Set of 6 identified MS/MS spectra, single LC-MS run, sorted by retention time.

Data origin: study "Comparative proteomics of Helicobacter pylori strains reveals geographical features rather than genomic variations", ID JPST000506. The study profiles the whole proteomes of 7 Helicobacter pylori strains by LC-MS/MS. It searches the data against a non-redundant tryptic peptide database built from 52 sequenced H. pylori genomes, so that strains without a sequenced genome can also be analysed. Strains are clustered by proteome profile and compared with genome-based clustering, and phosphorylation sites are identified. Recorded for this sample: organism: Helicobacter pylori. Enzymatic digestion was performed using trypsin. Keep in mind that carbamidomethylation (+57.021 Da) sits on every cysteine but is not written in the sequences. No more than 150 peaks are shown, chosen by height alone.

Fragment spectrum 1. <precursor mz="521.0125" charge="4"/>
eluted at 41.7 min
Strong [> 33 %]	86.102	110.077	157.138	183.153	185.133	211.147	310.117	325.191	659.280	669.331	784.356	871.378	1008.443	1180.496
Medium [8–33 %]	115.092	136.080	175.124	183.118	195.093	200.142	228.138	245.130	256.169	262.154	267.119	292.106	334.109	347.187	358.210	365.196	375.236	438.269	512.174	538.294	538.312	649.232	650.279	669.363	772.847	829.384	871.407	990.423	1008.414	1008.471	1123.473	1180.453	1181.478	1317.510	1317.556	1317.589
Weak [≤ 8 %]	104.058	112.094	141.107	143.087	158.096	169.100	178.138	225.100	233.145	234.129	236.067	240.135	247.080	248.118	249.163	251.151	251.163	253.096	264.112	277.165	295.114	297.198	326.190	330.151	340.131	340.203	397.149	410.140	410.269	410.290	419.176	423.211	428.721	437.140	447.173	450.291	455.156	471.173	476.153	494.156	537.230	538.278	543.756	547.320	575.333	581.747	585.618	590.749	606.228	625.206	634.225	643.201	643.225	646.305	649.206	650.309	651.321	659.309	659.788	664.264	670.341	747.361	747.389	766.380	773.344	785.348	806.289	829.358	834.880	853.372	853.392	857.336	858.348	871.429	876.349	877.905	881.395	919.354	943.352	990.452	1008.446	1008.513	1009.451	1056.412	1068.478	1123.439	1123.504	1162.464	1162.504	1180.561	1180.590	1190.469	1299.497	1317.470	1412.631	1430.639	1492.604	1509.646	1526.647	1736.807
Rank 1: ALAAPLNIHGDHSDMYLSR
Certainty: 0.99
Also possible: -
Elemental formula: C90H141N27O28S; Theoretical neutral mass: 2080.0160 Da
Fragment ions: a2+ 157.138, y1-NH3+ 158.096, int. AP 169.100, y1+ 175.124, b2+ 185.133, int. PL 211.147, int. HS 225.100, int. AAP 240.135, y2-NH3+ 245.130, int. IH 251.151, int. DH 253.096, b3+ 256.169, y2+ 262.154, int. MY-CO 267.119, int. MY 295.114, int. HGD 310.117, int. SDM 334.109, y3-NH3+ 358.210, int. NIH 365.196, y3+ 375.236, int. GDHS 397.149, int. DMY 410.140, int. PLNI 438.269, int. HGDH 447.173, int. DHSD 455.156, y4+ 538.294, int. PLNIH 575.333, y10-H2O++ 581.747, y15+++ 585.618, y10++ 590.749, y11-H2O++ 650.279, y5-H2O+ 651.321, y11++ 659.280, y11++ iso1 659.788, y5+ 669.331, y5+ iso1 670.341, y6-H2O+ 766.380, y13++ 772.847, y13++ iso1 773.344, y6+ 784.356, y6+ iso1 785.348, y14++ 829.384, y7-H2O+ 853.392, y7+ 871.407, y15++ 877.905, y8-H2O+ 990.452, y8+ 1008.471, y9+ 1123.473, y10-H2O+ 1162.504, y10+ 1180.496, y11-H2O+ 1299.497, y11+ 1317.556, b14+ 1412.631, y12+ 1430.639, b15-NH3+ 1526.647, y15-H2O+ 1736.807

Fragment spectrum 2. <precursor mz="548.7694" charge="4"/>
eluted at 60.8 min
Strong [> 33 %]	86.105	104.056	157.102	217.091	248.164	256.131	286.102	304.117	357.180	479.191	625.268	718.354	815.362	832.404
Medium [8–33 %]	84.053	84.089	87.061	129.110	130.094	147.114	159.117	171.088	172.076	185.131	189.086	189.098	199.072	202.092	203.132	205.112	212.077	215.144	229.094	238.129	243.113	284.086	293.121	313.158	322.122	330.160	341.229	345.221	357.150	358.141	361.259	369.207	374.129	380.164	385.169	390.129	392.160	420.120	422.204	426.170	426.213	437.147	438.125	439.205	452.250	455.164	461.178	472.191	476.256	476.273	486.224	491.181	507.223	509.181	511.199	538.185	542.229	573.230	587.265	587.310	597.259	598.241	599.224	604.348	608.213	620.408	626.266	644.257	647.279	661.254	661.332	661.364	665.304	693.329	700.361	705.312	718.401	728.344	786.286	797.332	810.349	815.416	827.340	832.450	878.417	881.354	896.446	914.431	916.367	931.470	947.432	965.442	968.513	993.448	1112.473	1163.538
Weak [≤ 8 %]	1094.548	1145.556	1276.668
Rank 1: TDSVSNGPSALTMVNGGQDLTK
Certainty: 0.99
Also possible: -
Elemental formula: C89H150N26O36S; Theoretical neutral mass: 2191.0427 Da
Fragment ions: M immonium 104.056, y1+ 147.114, a2+ 189.086, b2-H2O+ 199.072, b2+ 217.091, int. NGG 229.094, int. GGQ 243.113, y2+ 248.164, int. PSA 256.131, b3-H2O+ 286.102, b3+ 304.117, int. GPSA 313.158, int. NGGQ 357.150, int. QDL 357.180, int. GGQD 358.141, y3+ 361.259, b4-H2O+ 385.169, b5-H2O+ 472.191, y4+ 476.273, y5-NH3+ 587.310, y5+ 604.348, b7-NH3+ 644.257, b7+ 661.254, y6+ 661.364, y7-H2O+ 700.361, y7+ 718.354, y8-NH3+ 815.416, b9-H2O+ 827.340, y8+ 832.404, y9-NH3+ 914.431, y9+ 931.470, y11-H2O+ 1145.556, y11+ 1163.538, y12+ 1276.668

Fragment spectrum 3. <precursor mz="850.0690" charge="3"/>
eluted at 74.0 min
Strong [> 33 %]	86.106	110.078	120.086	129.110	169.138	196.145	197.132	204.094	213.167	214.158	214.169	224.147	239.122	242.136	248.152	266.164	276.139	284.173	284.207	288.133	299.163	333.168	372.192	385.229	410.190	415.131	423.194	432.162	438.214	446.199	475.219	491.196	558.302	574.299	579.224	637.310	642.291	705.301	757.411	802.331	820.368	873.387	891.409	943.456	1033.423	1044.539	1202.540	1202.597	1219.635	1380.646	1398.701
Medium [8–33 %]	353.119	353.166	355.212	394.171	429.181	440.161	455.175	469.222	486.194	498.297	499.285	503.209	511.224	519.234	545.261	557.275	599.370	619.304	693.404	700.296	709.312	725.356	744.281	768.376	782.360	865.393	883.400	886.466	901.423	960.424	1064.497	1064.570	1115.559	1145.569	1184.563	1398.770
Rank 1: QIFQGMDACVPVGTTGESATLTHK
Certainty: 0.99
Also possible: -
Elemental formula: C108H174N30O37S2; Theoretical neutral mass: 2547.2098 Da
Fragment ions: a2+ 214.158, b2-H2O+ 224.147, y2-H2O+ 266.164, y2+ 284.173, b3-NH3+ 372.192, y3+ 385.229, int. QGMD 432.162, y4+ 498.297, b4-H2O+ 499.285, b5-NH3+ 557.275, b5+ 574.299, y5+ 599.370, y7+ 757.411, b7-H2O+ 802.331, b7+ 820.368, b8-H2O+ 873.387, y8+ 886.466, b8+ 891.409, y9+ 943.456, b9-H2O+ 1033.423, y10+ 1044.539, y11+ 1145.569, y12-H2O+ 1184.563, y12+ 1202.597, y14+ 1398.701

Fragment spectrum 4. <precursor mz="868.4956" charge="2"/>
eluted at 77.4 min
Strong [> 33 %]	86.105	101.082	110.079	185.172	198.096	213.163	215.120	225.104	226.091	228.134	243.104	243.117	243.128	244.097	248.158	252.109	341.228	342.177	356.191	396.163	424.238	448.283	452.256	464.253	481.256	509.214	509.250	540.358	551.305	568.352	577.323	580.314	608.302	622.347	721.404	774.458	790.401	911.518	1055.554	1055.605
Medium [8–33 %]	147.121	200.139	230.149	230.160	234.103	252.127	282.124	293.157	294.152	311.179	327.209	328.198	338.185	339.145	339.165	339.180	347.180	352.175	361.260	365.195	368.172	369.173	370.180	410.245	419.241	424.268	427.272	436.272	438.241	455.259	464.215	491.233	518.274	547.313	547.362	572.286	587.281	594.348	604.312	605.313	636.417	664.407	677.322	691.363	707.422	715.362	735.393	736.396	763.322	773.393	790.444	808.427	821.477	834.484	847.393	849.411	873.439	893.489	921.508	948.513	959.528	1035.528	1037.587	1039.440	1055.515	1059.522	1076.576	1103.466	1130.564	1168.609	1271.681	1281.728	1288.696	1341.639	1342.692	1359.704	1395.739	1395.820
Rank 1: LVQNLIGSHNLVSLTK
Certainty: 0.99
Also possible: -
Elemental formula: C77H134N22O23; Theoretical neutral mass: 1734.9992 Da
Fragment ions: a2+ 185.172, b2+ 213.163, y2-H2O+ 230.149, y2+ 248.158, int. GSH 282.124, int. NLV 327.209, int. SHN 339.145, b3+ 341.228, int. VQN 342.177, int. QNL 356.191, y3+ 361.260, int. HNL 365.195, int. GSHN 396.163, a4+ 427.272, b4-NH3+ 438.241, y4+ 448.283, b4+ 455.259, a5+ 540.358, y5+ 547.362, b5-NH3+ 551.305, b5+ 568.352, b6-NH3+ 664.407, b7-NH3+ 721.404, b14-NH3++ 736.396, y7+ 774.458, b8-NH3+ 808.427, y8-H2O+ 893.489, y8+ 911.518, y10-H2O+ 1037.587, y10+ 1055.605, b10-NH3+ 1059.522, b10+ 1076.576, b12-NH3+ 1271.681, y12+ 1281.728, y13+ 1395.820

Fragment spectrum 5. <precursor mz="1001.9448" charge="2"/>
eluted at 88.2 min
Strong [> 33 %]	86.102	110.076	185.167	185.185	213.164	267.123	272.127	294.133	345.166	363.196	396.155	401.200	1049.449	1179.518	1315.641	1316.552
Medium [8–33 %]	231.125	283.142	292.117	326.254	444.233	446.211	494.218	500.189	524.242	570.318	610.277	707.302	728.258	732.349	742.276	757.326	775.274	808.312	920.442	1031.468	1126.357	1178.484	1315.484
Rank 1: VLIACMHEEYFSYANR
Certainty: 0.90
Also possible: -
Elemental formula: C89H131N23O26S2; Theoretical neutral mass: 2001.9077 Da
Fragment ions: a2+ 185.167, b2+ 213.164, y2-NH3+ 272.127, b3+ 326.254, int. HEE 396.155, y5+ 610.277, y7+ 920.442, y8-H2O+ 1031.468, y8+ 1049.449, y9+ 1178.484

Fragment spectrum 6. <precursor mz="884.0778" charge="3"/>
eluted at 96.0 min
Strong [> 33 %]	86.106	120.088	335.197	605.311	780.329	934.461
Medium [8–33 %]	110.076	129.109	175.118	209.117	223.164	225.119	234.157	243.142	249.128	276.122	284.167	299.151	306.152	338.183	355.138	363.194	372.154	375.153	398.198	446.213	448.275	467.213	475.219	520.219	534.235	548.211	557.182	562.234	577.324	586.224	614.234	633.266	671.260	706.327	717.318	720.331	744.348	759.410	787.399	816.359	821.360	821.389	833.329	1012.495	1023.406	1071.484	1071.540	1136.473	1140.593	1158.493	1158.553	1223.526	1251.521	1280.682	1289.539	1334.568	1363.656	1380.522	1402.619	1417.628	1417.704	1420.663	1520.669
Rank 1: AGFTSVM[Oxidation]IDASHHAFEENLELTSK
Certainty: 0.90
Also possible: -
Elemental formula: C115H176N30O40S; Theoretical neutral mass: 2649.2381 Da
Fragment ions: y3+ 335.197, b5-H2O+ 446.213, y4+ 448.275, y5+ 577.324, y10++ 605.311, b8-CH4SO+ 759.410, y14++ 821.389, b21++ 1158.553, y11+ 1280.682, y12+ 1417.704